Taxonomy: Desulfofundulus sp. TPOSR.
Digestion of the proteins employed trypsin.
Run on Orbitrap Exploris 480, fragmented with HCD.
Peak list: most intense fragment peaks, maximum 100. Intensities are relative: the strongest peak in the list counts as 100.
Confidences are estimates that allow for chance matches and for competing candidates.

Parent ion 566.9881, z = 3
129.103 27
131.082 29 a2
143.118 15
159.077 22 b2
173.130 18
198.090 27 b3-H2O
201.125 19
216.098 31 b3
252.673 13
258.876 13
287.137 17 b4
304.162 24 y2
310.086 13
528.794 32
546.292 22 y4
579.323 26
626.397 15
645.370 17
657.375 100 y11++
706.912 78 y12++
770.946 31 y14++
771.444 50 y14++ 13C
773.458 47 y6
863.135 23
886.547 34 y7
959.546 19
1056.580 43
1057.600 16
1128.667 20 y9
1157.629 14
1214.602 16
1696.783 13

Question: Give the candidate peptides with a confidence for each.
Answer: ASGAVGQEILKVLEER
P(correct): 0.99

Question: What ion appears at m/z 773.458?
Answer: The peak at m/z 773.458 is assigned to y6, which represents the last 6 residues (KVLEER), charge 1+.